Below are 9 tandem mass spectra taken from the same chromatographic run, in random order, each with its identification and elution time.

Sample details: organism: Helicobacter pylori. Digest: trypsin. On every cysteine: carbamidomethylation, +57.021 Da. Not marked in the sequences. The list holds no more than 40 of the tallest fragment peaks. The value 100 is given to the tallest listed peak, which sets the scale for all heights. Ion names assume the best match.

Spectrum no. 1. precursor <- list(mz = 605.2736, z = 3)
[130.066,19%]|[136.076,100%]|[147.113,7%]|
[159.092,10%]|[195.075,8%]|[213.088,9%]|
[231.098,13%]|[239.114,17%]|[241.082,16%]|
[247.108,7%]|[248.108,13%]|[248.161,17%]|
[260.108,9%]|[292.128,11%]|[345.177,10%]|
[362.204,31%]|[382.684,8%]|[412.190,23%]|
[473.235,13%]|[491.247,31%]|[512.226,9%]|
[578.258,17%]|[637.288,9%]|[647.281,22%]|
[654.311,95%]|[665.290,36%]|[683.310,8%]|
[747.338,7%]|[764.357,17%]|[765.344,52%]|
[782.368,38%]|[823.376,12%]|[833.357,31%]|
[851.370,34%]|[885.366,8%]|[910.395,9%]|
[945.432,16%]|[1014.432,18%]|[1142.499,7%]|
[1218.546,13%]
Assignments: 147.113 is y1 +K | 248.161 is y2 +T | 362.204 is y3 +N | 491.247 is y4 +E | 654.311 is y5 +Y | 782.368 is y6 +Q | 945.432 is y7 +Y | 1218.546 is y9 +SW | 345.177 is y3-NH3 | 473.235 is y4-H2O | 637.288 is y5-NH3 | 764.357 is y6-H2O | 765.344 is y6-NH3 | 382.684 is y6-H2O^2+ | 241.082 is b2-H2O | 578.258 is b5-H2O | 665.290 is b6-H2O | 851.370 is b7-H2O | 1014.432 is b8-H2O | 1142.499 is b9-H2O | 231.098 is a2 | 239.114 is TH internal | 292.128 is YQ internal | 512.226 is THSW internal | 136.076 is imm. Y | 159.092 is imm. W
Leading candidate: EEVTHSWYQYENTK
Match confidence: 0.99
Eluted at 91.5 min

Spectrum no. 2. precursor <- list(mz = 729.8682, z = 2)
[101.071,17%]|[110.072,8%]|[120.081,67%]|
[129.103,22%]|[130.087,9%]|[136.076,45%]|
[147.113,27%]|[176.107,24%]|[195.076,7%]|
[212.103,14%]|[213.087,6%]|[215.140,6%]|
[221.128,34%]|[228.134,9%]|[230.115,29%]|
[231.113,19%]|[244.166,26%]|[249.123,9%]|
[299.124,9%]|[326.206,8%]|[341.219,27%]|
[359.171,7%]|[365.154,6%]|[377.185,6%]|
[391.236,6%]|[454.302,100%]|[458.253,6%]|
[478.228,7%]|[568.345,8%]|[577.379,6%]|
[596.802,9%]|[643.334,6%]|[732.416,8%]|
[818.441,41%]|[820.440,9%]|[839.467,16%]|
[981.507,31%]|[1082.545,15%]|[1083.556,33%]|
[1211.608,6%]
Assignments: 147.113 is y1 +K | 454.302 is y4 +PPI | 568.345 is y5 +N | 818.441 is y7 +SY | 981.507 is y8 +Y | 1082.545 is y9 +T | 249.123 is b2 +FT | 377.185 is b3 +Q | 478.228 is b4 +T | 129.103 is y1-H2O | 130.087 is y1-NH3 | 596.802 is y10-H2O^2+ | 231.113 is b2-H2O | 359.171 is b3-H2O | 221.128 is a2 | 212.103 is NP internal | 230.115 is TQ internal | 101.071 is imm. Q | 120.081 is imm. F | 136.076 is imm. Y
Leading candidate: FTQTYSYNPPIK
Match confidence: 0.99
Eluted at 99.5 min

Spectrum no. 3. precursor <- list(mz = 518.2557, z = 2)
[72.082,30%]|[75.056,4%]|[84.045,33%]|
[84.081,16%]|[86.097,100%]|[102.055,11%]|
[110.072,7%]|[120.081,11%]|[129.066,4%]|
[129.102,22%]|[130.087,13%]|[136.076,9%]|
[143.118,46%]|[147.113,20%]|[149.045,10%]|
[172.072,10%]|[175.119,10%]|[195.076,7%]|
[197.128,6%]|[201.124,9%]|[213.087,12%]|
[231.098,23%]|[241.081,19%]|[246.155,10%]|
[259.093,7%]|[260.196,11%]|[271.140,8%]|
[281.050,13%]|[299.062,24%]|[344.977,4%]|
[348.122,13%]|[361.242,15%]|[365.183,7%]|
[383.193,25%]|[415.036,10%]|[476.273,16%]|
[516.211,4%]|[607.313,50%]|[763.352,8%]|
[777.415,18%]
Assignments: 147.113 is y1 +K | 260.196 is y2 +I | 361.242 is y3 +T | 476.273 is y4 +D | 607.313 is y5 +M | 777.415 is y7 +GI | 259.093 is b2 +EE | 129.102 is y1-H2O | 130.087 is y1-NH3 | 241.081 is b2-H2O | 102.055 is a1 | 231.098 is a2 | 348.122 is MDT internal | 84.045 is imm. E-H2O | 84.081 is imm. K-NH3 | 86.097 is imm. L/I
Leading candidate: EEGIMDTIK
Match confidence: 0.99
Eluted at 83.1 min

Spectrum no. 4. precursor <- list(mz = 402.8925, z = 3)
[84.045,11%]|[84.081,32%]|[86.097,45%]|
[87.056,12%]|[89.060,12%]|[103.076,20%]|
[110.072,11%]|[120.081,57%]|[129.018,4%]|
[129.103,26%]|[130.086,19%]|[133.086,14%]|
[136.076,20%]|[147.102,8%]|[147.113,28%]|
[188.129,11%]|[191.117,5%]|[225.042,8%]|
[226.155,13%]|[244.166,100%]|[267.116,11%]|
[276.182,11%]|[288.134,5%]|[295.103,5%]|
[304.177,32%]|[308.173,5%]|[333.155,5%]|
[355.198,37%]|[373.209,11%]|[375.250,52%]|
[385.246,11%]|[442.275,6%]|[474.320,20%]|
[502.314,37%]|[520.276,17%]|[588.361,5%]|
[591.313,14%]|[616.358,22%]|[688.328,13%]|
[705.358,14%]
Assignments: 147.113 is y1 +K | 244.166 is y2 +P | 373.209 is y3 +E | 520.276 is y4 +F | 591.313 is y5 +A | 705.358 is y6 +N | 304.177 is b2 +RF | 502.314 is b4 +VV | 616.358 is b5 +N | 129.103 is y1-H2O | 130.086 is y1-NH3 | 226.155 is y2-H2O | 355.198 is y3-H2O | 688.328 is y6-NH3 | 276.182 is a2 | 375.250 is a3 | 474.320 is a4 | 588.361 is a5 | 333.155 is NAF internal | 84.045 is imm. E-H2O | 84.081 is imm. K-NH3 | 87.056 is imm. N | 120.081 is imm. F
Leading candidate: RFVVNAFEPK
Match confidence: 0.99
Eluted at 98.3 min

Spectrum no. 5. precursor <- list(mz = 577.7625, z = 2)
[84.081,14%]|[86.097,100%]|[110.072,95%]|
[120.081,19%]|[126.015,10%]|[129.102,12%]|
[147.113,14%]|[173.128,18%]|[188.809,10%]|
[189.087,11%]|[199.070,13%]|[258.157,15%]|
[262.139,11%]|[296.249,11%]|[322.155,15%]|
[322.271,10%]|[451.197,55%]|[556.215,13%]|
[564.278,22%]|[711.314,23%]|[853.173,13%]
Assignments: 322.155 is y2 +M(+15.99)R | 451.197 is y3 +E | 564.278 is y4 +I | 711.314 is y5 +M(+15.99) | 258.157 is y2-CH4SO | 199.070 is b2-H2O | 189.087 is a2 | 86.097 is imm. L/I
Leading candidate: ESLNM(+15.99)IEM(+15.99)R
Match confidence: 0.99
Eluted at 22.8 min

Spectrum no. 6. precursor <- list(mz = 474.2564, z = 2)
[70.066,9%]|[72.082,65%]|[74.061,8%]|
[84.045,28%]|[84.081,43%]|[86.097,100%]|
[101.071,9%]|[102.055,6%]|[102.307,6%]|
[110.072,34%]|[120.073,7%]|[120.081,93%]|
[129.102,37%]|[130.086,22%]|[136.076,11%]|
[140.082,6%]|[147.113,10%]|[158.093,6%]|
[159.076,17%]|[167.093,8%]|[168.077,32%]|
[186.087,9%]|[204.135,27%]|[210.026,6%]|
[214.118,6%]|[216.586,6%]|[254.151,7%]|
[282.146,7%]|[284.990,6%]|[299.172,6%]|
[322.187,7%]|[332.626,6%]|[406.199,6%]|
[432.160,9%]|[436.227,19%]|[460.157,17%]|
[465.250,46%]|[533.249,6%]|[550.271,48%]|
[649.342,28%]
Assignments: 322.187 is y2 +FR | 436.227 is y3 +N | 550.271 is y4 +N | 649.342 is y5 +V | 186.087 is b2 +QG | 299.172 is b3 +I | 533.249 is y4-NH3 | 168.077 is b2-H2O | 282.146 is b3-NH3 | 101.071 is a1 | 158.093 is a2 | 465.250 is precursor-H2O^2+ | 214.118 is VN internal | 72.082 is imm. V | 84.045 is imm. Q-NH3 | 86.097 is imm. L/I | 120.081 is imm. F
Leading candidate: QGIVNNFR
Match confidence: 0.99
Eluted at 37.5 min

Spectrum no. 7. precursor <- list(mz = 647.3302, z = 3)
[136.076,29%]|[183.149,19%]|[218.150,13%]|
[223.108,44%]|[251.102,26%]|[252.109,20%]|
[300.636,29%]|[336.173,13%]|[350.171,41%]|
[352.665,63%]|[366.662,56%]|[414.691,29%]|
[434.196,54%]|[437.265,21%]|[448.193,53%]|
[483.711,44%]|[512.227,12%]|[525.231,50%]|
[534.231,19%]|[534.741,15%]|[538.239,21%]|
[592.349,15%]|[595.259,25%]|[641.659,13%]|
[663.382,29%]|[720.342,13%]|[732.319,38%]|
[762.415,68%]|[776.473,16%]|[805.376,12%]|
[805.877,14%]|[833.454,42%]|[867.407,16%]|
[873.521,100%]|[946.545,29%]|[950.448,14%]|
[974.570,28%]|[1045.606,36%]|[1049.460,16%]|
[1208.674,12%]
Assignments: 218.150 is y2 +AK | 592.349 is y5 +FNL | 663.382 is y6 +A | 776.473 is y7 +I | 873.521 is y8 +P | 437.265 is y8^2+ | 974.570 is y9 +T | 1045.606 is y10 +A | 1208.674 is y11 +Y | 538.239 is b4 | 595.259 is b5 +G | 732.319 is b6 +H | 366.662 is b6^2+ | 448.193 is b7^2+ +Y | 483.711 is b8^2+ +A | 534.231 is b9^2+ +T | 805.376 is b14^2+ | 1049.460 is b9-H2O | 525.231 is b9-H2O^2+ | 641.659 is precursor-NH3^3+ | 136.076 is imm. Y | 805.877 is b14^2+ M+1
Leading candidate: DREHGHYATPIAFNLAK
Match confidence: 0.99
Eluted at 103.2 min

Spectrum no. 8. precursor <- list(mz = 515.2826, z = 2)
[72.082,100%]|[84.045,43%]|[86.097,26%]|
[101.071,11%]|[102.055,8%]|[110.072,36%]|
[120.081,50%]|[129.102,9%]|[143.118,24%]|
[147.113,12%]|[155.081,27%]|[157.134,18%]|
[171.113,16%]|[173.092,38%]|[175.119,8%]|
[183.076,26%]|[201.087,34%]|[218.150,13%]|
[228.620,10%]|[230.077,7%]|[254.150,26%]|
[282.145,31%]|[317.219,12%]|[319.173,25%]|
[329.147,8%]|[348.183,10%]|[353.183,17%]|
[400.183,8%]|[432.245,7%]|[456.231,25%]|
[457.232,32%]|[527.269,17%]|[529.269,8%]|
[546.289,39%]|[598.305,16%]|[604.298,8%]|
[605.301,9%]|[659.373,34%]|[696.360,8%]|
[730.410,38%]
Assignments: 147.113 is y1 +K | 218.150 is y2 +A | 317.219 is y3 +V | 432.245 is y4 +D | 546.289 is y5 +N | 659.373 is y6 +I | 730.410 is y7 +A | 201.087 is b2 +EA | 129.102 is y1-H2O | 183.076 is b2-H2O | 282.145 is b3-H2O | 353.183 is b4-H2O | 102.055 is a1 | 173.092 is a2 | 143.118 is AV-CO internal | 171.113 is AV internal | 230.077 is ND internal | 329.147 is NDV internal | 400.183 is NDVA internal | 72.082 is imm. V | 84.045 is imm. E-H2O | 86.097 is imm. L/I
Leading candidate: EAVAINDVAK
Match confidence: 0.99
Likely also present: RWNFQGGPAAHGSR (3+), giving 175.119 is y1 | 319.173 is y3 | 456.231 is y4 | 457.232 is b3 | 527.269 is y5 | 598.305 is y6 | 604.298 is b4
Eluted at 22.4 min

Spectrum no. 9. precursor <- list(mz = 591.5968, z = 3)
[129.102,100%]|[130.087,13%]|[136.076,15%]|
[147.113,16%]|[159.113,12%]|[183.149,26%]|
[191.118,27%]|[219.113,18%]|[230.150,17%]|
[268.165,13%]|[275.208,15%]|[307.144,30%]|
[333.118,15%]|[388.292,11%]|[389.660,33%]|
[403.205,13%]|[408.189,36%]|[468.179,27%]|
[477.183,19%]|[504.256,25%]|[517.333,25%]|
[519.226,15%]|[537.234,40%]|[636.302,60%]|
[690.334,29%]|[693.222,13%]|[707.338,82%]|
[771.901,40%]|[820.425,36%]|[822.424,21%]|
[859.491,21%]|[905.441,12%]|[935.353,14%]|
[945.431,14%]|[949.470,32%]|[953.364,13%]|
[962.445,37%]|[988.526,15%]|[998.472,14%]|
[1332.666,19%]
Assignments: 147.113 is y1 +K | 307.144 is y2 +C | 408.189 is y3 +T | 537.234 is y4 +E | 636.302 is y5 +V | 707.338 is y6 +A | 820.425 is y7 +I | 949.470 is y8 +E | 953.364 is b7 | 477.183 is b7^2+ | 129.102 is y1-H2O | 130.087 is y1-NH3 | 519.226 is y4-H2O | 693.222 is b5-H2O | 935.353 is b7-H2O | 468.179 is b7-H2O^2+
Leading candidate: EHM(+15.99)HCIEIAVETCK
Match confidence: 0.99
Eluted at 36.5 min